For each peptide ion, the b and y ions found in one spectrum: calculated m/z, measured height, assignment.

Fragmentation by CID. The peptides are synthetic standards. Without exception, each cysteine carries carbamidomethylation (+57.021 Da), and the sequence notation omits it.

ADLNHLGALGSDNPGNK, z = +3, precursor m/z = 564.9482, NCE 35
{187.0713, 33} b(2)
{208.1186, 5} y(4)^2
{261.1557, 28} y(2)
{265.1401, 7} y(5)^2
{300.1554, 18} b(3)
{318.1772, 22} y(3)
{322.6536, 9} y(6)^2
{332.6743, 11} b(6)^2
{361.1850, 15} b(7)^2
{394.6803, 6} y(8)^2
{396.7036, 164} b(8)^2
{414.1983, 12} b(4)
{415.2299, 278} y(4)
{453.2456, 14} b(9)^2
{486.7409, 23} y(10)^2
{515.2516, 27} y(11)^2
{529.2729, 177} y(5)
{551.2573, 38} b(5)
{571.7936, 12} y(12)^2
{582.7858, 89} b(12)^2
{639.8073, 179} b(13)^2
{640.3231, 197} y(13)^2
{644.2998, 294} y(6)
{664.3413, 46} b(6)
{688.3337, 69} b(14)^2
{697.3445, 47} y(14)^2
{716.8444, 88} b(15)^2
{721.3628, 63} b(7)
{731.3318, 368} y(7)
{753.8866, 153} y(15)^2
{773.8658, 244} b(16)^2
{788.3533, 999} y(8)
{792.3999, 514} b(8)
{811.4001, 32} y(16)^2
{901.4374, 31} y(9)
{905.4839, 314} b(9)
{962.5054, 64} b(10)
{972.4745, 16} y(10)
{1029.4960, 4} y(11)
{1049.5375, 7} b(11)
{1142.5801, 1} y(12)
{1164.5643, 5} b(12)
{1278.6073, 5} b(13)
{1279.6389, 4} y(13)

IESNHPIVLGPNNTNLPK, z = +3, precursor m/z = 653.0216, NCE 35
{236.1499, 2} y(4)^2
{243.1339, 85} b(2)
{244.1656, 345} y(2)
{291.1375, 7} b(5)^2
{330.1660, 9} b(3)
{357.2496, 142} y(3)
{396.2060, 21} b(7)^2
{444.2089, 31} b(4)
{449.2431, 960} y(8)^2
{471.2926, 56} y(4)
{477.7538, 695} y(9)^2
{502.2822, 247} b(9)^2
{530.7929, 242} b(10)^2
{534.2958, 434} y(10)^2
{572.3402, 149} y(5)
{579.3193, 70} b(11)^2
{581.2678, 191} b(5)
{583.8300, 113} y(11)^2
{636.3408, 227} b(12)^2
{640.3721, 75} y(12)^2
{678.3206, 92} b(6)
{686.3832, 106} y(6)
{688.8984, 99} y(13)^2
{693.3622, 112} b(13)^2
{743.8860, 78} b(14)^2
{757.4279, 105} y(14)^2
{791.4046, 160} b(7)
{800.4261, 165} y(7)
{800.9075, 165} b(15)^2
{814.4493, 29} y(15)^2
{857.4496, 999} b(16)^2
{857.9654, 999} y(16)^2
{890.4730, 382} b(8)
{897.4789, 498} y(8)
{905.9760, 130} b(17)^2
{922.4867, 118} y(17)^2
{954.5003, 395} y(9)
{1003.5571, 388} b(9)
{1060.5786, 351} b(10)
{1067.5844, 76} y(10)
{1157.6313, 3} b(11)
{1166.6528, 9} y(11)
{1271.6743, 3} b(12)

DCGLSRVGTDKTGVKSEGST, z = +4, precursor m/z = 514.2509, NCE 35
{207.0975, 1} y(2)
{264.1190, 1} y(3)
{276.0649, 70} b(2)
{304.6479, 1} y(6)^2
{333.0863, 14} b(3)
{345.1554, 8} b(6)^2
{354.1821, 3} y(7)^2
{370.1875, 2} y(11)^3
{382.6929, 3} y(8)^2
{393.1616, 2} y(4)
{394.6896, 10} b(7)^2
{397.1925, 1} b(11)^3
{423.2003, 5} b(8)^2
{430.8751, 2} b(12)^3
{433.2167, 5} y(9)^2
{446.1704, 12} b(4)
{455.9001, 3} y(14)^3
{473.7242, 6} b(9)^2
{482.9050, 35} b(14)^3
{497.2642, 23} y(10)^2
{507.9337, 23} y(15)^3
{525.6033, 8} b(15)^3
{531.2377, 23} b(10)^2
{533.2025, 6} b(5)
{536.9445, 108} y(16)^3
{574.6391, 74} y(17)^3
{593.6463, 999} y(18)^3
{595.2852, 19} b(11)^2
{597.6282, 7} b(17)^3
{605.3015, 17} y(12)^2
{616.6354, 5} b(18)^3
{633.8123, 38} y(13)^2
{645.6461, 20} b(19)^3
{645.8090, 20} b(12)^2
{646.9898, 17} y(19)^3
{674.3197, 4} b(13)^2
{683.3464, 10} y(14)^2
{689.3035, 5} b(6)
{707.3570, 4} y(7)
{723.8539, 3} b(14)^2
{761.3970, 1} y(15)^2
{764.3785, 8} y(8)
{788.3719, 2} b(7)
{804.9130, 1} y(16)^2
{831.4174, 5} b(16)^2
{845.3934, 1} b(8)
{861.4550, 1} y(17)^2
{865.4261, 7} y(9)
{895.9387, 1} b(17)^2
{946.4411, 1} b(9)
{967.9655, 1} b(19)^2
{1061.4680, 1} b(10)

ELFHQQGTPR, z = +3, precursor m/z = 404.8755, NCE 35
{136.5895, 14} y(2)^2
{175.1190, 240} y(1)
{187.1133, 29} y(3)^2
{215.6241, 104} y(4)^2
{243.1339, 57} b(2)
{264.1343, 2} b(4)^2
{272.1717, 437} y(2)
{279.6534, 67} y(5)^2
{328.1635, 196} b(5)^2
{343.6826, 417} y(6)^2
{373.2194, 242} y(3)
{390.2024, 136} b(3)
{412.2121, 999} y(7)^2
{420.7036, 3} b(7)^2
{430.2408, 917} y(4)
{471.2274, 36} b(8)^2
{485.7463, 887} y(8)^2
{519.7538, 257} b(9)^2
{527.2612, 25} b(4)
{542.2883, 195} y(9)^2
{558.2994, 17} y(5)
{655.3198, 74} b(5)
{686.3580, 6} y(6)
{823.4169, 7} y(7)

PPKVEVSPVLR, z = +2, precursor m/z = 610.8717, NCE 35
{175.1190, 12} y(1)
{195.1128, 27} b(2)
{276.1630, 12} b(5)^2
{286.1818, 9} y(5)^2
{288.2030, 16} y(2)
{323.2078, 104} b(3)
{369.2133, 18} b(7)^2
{387.2714, 17} y(3)
{400.2372, 14} y(7)^2
{417.7396, 6} b(8)^2
{422.2762, 49} b(4)
{467.2738, 13} b(9)^2
{484.3242, 96} y(4)
{513.8190, 463} y(9)^2
{551.3188, 116} b(5)
{562.3453, 999} y(10)^2
{571.3562, 271} y(5)
{650.3872, 99} b(6)
{670.4246, 267} y(6)
{737.4192, 46} b(7)
{799.4672, 555} y(7)
{834.4720, 13} b(8)
{898.5356, 639} y(8)
{933.5404, 46} b(9)
{1026.6306, 159} y(9)
{1046.6245, 101} b(10)
{1123.6833, 78} y(10)

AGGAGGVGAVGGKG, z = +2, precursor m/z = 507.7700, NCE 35
{186.0873, 102} b(3)
{204.1343, 32} y(2)
{257.1244, 148} b(4)
{261.1557, 83} y(3)
{273.1557, 1} y(7)^2
{314.1459, 118} b(5)
{318.1772, 604} y(4)
{351.2007, 2} y(9)^2
{371.1674, 61} b(6)
{379.7114, 18} y(10)^2
{415.2299, 46} y(11)^2
{417.2456, 283} y(5)
{443.7407, 264} y(12)^2
{470.2358, 722} b(7)
{470.2540, 722} b(13)^2
{472.2514, 149} y(13)^2
{488.2827, 127} y(6)
{527.2573, 44} b(8)
{545.3042, 999} y(7)
{598.2944, 124} b(9)
{644.3726, 188} y(8)
{697.3628, 436} b(10)
{701.3940, 319} y(9)
{754.3842, 111} b(11)
{758.4155, 850} y(10)
{811.4057, 102} b(12)
{829.4526, 65} y(11)
{886.4741, 54} y(12)
{943.4955, 10} y(13)

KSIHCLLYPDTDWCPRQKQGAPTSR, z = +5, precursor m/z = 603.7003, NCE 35
{175.1190, 17} y(1)
{182.1030, 2} y(3)^2
{216.1343, 3} b(2)
{230.6293, 18} y(4)^2
{233.6423, 6} b(4)^2
{247.1355, 6} b(6)^3
{262.1510, 9} y(2)
{266.1479, 4} y(5)^2
{282.1594, 5} y(8)^3
{284.8302, 6} b(7)^3
{313.6576, 11} b(5)^2
{324.8456, 18} y(9)^3
{329.2183, 8} b(3)
{339.1846, 8} b(8)^3
{358.6879, 11} y(7)^2
{363.1987, 12} y(3)
{370.1996, 60} b(6)^2
{376.8793, 10} y(10)^3
{409.2302, 20} y(11)^3
{426.7416, 258} b(7)^2
{443.5604, 10} b(11)^3
{460.2514, 102} y(4)
{462.5737, 35} y(12)^3
{466.2773, 58} b(4)
{481.9027, 37} b(12)^3
{486.7647, 76} y(9)^2
{508.2733, 953} b(8)^2
{524.6002, 298} y(13)^3
{531.2885, 37} y(5)
{556.7997, 37} b(9)^2
{562.9425, 80} y(14)^3
{564.8152, 39} y(10)^2
{588.3100, 160} y(6)
{596.6251, 68} y(15)^3
{597.2727, 25} b(14)^3
{613.3416, 142} y(11)^2
{614.3132, 59} b(10)^2
{626.3079, 35} b(5)
{629.6237, 23} b(15)^3
{634.9673, 126} y(16)^3
{664.8370, 43} b(11)^2
{667.3183, 999} y(17)^3
{681.6573, 12} b(16)^3
{693.3569, 57} y(12)^2
{716.3686, 70} y(7)
{721.6727, 837} y(18)^3
{724.3436, 102} b(17)^3
{739.3920, 91} b(6)
{767.0419, 58} b(18)^3
{786.3966, 87} y(13)^2
{797.0621, 63} y(20)^3
{809.7281, 24} b(19)^3
{815.3901, 37} b(13)^2
{828.7352, 15} b(20)^3
{843.9101, 15} y(14)^2
{844.4636, 25} y(8)
{850.4056, 26} y(21)^3
{852.4142, 147} b(21)^3
{852.4760, 147} b(7)
{884.7652, 9} b(22)^3
{894.4339, 41} y(15)^2
{895.4055, 30} b(14)^2
{918.4478, 8} b(23)^3
{933.7866, 5} y(23)^3
{943.9318, 7} b(15)^2
{947.4584, 2} b(24)^3
{951.9474, 28} y(16)^2
{972.5221, 6} y(9)
{1000.4738, 55} y(17)^2
{1015.5394, 157} b(8)
{1082.0055, 4} y(18)^2
{1086.0117, 3} b(17)^2
{1112.5922, 1} b(9)
{1128.6232, 1} y(10)
{1227.6190, 1} b(10)
{1326.6442, 1} b(22)^2
{1343.6343, 1} y(22)^2
{1385.7067, 1} y(12)
{1443.6924, 1} y(24)^2
{1443.6937, 1} b(12)

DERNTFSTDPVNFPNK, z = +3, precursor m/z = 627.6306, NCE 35
{201.0926, 2} b(3)^2
{245.0768, 6} b(2)
{253.1421, 4} y(4)^2
{258.1141, 4} b(4)^2
{261.1557, 10} y(2)
{308.6379, 40} b(5)^2
{310.1635, 13} y(5)^2
{358.2085, 139} y(3)
{359.6978, 35} y(6)^2
{382.1721, 49} b(6)^2
{401.1779, 17} b(3)
{408.2242, 511} y(7)^2
{425.6881, 50} b(7)^2
{465.7376, 126} y(8)^2
{476.2120, 47} b(8)^2
{505.2769, 117} y(4)
{516.2615, 169} y(9)^2
{533.7255, 999} b(9)^2
{559.7775, 114} y(10)^2
{582.2518, 57} b(10)^2
{616.2686, 432} b(5)
{619.3198, 180} y(5)
{631.7860, 6} b(11)^2
{633.3117, 1} y(11)^2
{683.8355, 5} y(12)^2
{688.8075, 64} b(12)^2
{718.3882, 50} y(6)
{740.8570, 16} y(13)^2
{762.3417, 279} b(13)^2
{763.3369, 210} b(6)
{810.8681, 25} b(14)^2
{815.4410, 697} y(7)
{818.9075, 25} y(14)^2
{850.3690, 93} b(7)
{867.8895, 24} b(15)^2
{883.4288, 6} y(15)^2
{930.4680, 99} y(8)
{951.4166, 64} b(8)
{1031.5156, 38} y(9)
{1066.4436, 259} b(9)
{1118.5476, 49} y(10)
{1163.4963, 2} b(10)
{1262.5648, 1} b(11)
{1376.6077, 1} b(12)

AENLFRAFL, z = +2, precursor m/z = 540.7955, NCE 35
{201.0870, 111} b(2)
{279.1703, 206} y(2)
{315.1299, 148} b(3)
{327.1921, 1} y(5)^2
{350.2074, 81} y(3)
{366.1954, 3} b(6)^2
{401.7140, 59} b(7)^2
{428.2140, 256} b(4)
{440.7556, 151} y(7)^2
{475.2481, 999} b(8)^2
{505.2769, 23} y(8)^2
{506.3085, 240} y(4)
{575.2824, 94} b(5)
{653.3770, 708} y(5)
{731.3835, 237} b(6)
{766.4610, 133} y(6)
{802.4206, 430} b(7)
{880.5040, 361} y(7)
{949.4890, 371} b(8)
{1009.5466, 1} y(8)

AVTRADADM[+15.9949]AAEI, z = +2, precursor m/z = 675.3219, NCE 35
{261.1445, 30} y(2)
{272.1605, 11} b(3)
{332.1816, 12} y(3)
{343.1850, 3} b(7)^2
{400.6985, 2} b(8)^2
{403.2187, 9} y(4)
{428.2616, 13} b(4)
{474.2162, 15} b(9)^2
{499.2987, 15} b(5)
{509.7347, 114} b(10)^2
{545.2533, 228} b(11)^2
{550.2542, 17} y(5)
{590.2692, 12} y(11)^2
{609.7746, 999} b(12)^2
{614.3256, 40} b(6)
{665.2811, 14} y(6)
{685.3628, 45} b(7)
{736.3182, 12} y(7)
{800.3897, 33} b(8)
{851.3452, 5} y(8)
{922.3823, 7} y(9)
{947.4251, 67} b(9)
{1018.4622, 98} b(10)
{1078.4834, 3} y(10)
{1089.4994, 242} b(11)
{1179.5310, 5} y(11)
{1218.5419, 35} b(12)

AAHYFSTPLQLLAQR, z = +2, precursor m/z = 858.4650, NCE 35
{280.1404, 128} b(3)
{303.1775, 18} y(2)
{374.2146, 78} y(3)
{421.2664, 1} y(7)^2
{443.2037, 204} b(4)
{487.2987, 79} y(4)
{520.3166, 3} y(9)^2
{590.2722, 348} b(5)
{600.3828, 89} y(5)
{615.3193, 4} b(11)^2
{637.3668, 5} y(11)^2
{677.3042, 173} b(6)
{707.3799, 13} b(13)^2
{718.8984, 17} y(12)^2
{728.4413, 62} y(6)
{771.4092, 2} b(14)^2
{778.3519, 311} b(7)
{787.4279, 879} y(13)^2
{822.9465, 50} y(14)^2
{841.5254, 68} y(7)
{875.4046, 3} b(8)
{938.5782, 999} y(8)
{988.4887, 33} b(9)
{1039.6259, 397} y(9)
{1116.5472, 56} b(10)
{1126.6578, 799} y(10)
{1229.6313, 76} b(11)
{1273.7263, 835} y(11)
{1342.7155, 98} b(12)
{1413.7526, 40} b(13)
{1436.7897, 381} y(12)
{1541.8110, 36} b(14)
{1573.8485, 2} y(13)
{1644.8856, 1} y(14)

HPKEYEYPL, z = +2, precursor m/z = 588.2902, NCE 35
{229.1547, 999} y(2)
{235.1190, 119} b(2)
{328.1635, 7} b(5)^2
{363.2139, 8} b(3)
{392.2180, 196} y(3)
{471.2344, 2} y(7)^2
{474.2165, 95} b(7)^2
{492.2565, 9} b(4)
{519.7607, 186} y(8)^2
{521.2606, 18} y(4)
{522.7429, 505} b(8)^2
{655.3198, 29} b(5)
{684.3239, 8} y(5)
{784.3624, 160} b(6)
{813.3665, 5} y(6)
{941.4615, 72} y(7)
{947.4258, 985} b(7)
{1038.5143, 210} y(8)
{1044.4785, 1} b(8)